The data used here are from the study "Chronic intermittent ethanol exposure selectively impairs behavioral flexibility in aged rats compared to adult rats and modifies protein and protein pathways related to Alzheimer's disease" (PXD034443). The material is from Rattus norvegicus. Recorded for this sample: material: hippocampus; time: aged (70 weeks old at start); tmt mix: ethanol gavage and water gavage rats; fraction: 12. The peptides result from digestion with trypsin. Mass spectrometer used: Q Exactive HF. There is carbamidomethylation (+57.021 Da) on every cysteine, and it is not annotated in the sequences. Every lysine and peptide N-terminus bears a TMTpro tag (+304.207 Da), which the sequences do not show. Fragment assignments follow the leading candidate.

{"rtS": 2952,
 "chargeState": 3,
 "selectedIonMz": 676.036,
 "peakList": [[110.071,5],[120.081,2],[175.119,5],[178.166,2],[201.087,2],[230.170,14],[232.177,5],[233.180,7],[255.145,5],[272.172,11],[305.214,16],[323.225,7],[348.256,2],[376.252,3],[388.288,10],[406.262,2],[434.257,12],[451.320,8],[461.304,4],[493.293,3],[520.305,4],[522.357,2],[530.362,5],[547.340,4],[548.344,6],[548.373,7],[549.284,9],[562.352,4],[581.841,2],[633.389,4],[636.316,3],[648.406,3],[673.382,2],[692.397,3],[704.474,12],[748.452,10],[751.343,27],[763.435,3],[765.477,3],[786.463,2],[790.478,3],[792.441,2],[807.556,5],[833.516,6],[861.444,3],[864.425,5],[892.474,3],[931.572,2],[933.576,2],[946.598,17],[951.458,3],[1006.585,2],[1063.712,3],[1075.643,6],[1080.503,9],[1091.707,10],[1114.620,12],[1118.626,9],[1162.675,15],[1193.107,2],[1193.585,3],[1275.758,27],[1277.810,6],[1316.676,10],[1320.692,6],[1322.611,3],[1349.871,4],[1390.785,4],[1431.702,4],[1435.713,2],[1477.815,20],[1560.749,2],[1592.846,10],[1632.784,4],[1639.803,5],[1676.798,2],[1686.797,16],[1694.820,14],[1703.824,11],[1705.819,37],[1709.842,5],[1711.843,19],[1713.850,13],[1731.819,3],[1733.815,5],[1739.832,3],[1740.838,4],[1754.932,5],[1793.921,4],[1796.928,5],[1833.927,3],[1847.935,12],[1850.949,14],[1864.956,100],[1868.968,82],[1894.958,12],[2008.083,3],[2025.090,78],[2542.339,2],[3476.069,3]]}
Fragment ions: y1 +R (175.12), y2 +P (272.17), y3 +K (704.47), y4 +E (833.52), y5 +L (946.60), y6 +E (1075.64), y7 +S (1162.68), y7^2 (581.84), y8 +L (1275.76), y9 +D (1390.79), y10 +S (1477.82), y11 +D (1592.85), b1 +E (434.26), b2 +D (549.28), b3 +S (636.32), b4 +D (751.34), b5 +L (864.43), b6 +S (951.46), b7 +E (1080.50), b8 +L (1193.59), b10 +EK (1754.93), y2-NH3 (255.15), a1 (406.26), intact tag (305.21)
Peptide candidates:
* EDSDLSELEKPR 0.99
PTMs: only the fixed ones; Chemical formula: C74[13C]14H146N18[15N]4O31; Theoretical neutral mass: 2025.0875 Da; Backbone bonds with an ion: 11 of 11; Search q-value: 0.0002; From protein: Isoform 3 of Sister chromatid cohesion protein PDS5 homolog B (Pds5b, Q6TRW4-3); Residues: 1202-1213; Observed mass: 2025.086 Da; Order not shown by the fragments: none